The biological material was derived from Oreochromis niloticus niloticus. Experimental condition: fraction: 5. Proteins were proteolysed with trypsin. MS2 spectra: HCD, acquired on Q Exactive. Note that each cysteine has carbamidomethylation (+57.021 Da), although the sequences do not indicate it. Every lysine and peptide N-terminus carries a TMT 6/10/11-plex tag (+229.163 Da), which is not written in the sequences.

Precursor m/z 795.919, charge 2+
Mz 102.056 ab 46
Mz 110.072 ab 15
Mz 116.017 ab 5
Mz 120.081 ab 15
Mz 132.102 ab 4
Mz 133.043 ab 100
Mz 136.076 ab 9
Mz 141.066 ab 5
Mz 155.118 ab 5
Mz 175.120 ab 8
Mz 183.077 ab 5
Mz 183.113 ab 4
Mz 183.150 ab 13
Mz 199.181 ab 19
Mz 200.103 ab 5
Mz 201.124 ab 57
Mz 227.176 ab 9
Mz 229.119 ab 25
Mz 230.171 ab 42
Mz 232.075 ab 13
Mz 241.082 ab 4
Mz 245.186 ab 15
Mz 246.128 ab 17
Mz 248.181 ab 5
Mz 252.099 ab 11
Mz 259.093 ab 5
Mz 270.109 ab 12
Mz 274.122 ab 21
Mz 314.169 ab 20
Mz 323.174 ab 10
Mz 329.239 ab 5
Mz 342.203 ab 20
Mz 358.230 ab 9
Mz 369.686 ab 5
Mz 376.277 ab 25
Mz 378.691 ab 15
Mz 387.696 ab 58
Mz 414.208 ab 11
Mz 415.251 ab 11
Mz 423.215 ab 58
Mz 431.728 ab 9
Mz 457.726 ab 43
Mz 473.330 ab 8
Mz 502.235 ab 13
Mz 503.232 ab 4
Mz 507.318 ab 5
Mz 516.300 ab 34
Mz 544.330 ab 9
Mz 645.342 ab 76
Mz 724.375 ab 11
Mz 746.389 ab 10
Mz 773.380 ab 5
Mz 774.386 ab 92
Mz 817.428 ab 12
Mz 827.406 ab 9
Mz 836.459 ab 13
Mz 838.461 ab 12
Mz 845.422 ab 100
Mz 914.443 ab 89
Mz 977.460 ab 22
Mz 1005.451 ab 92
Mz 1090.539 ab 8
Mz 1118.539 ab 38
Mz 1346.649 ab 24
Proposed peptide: GAGTEEACLIDIL [99%]
Modified residues: only the fixed ones
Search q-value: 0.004
Protein match: Annexin (ANXA4, A0A669E4L1)
Organism: Oreochromis niloticus
Neutral mass: 1589.823 Da
Cleavage: one end was not made by the enzyme
Order not shown by the fragments: G1-A2, I10-D11
Ion assignments:
| m/z | ion |
|---|---|
| 102.06 | imm(E) |
| 132.10 | y1+ |
| 133.04 | imm(C(cam)) |
| 227.18 | y2-H2O+ |
| 230.17 | cleaved tag |
| 245.19 | y2+ |
| 342.20 | y3-H2O+ |
| 358.23 | b2+ |
| 415.25 | b3+ |
| 502.24 | int(CLID) |
| 516.30 | b4+ |
| 645.34 | b5+ |
| 746.39 | a6+ |
| 774.39 | b6+ |
| 817.43 | a7+ |
| 827.41 | b7-H2O+ |
| 845.42 | b7+ |
| 977.46 | a8+ |
| 1005.45 | b8+ |
| 1090.54 | a9+ |
| 1118.54 | b9+ |
| 1346.65 | b11+ |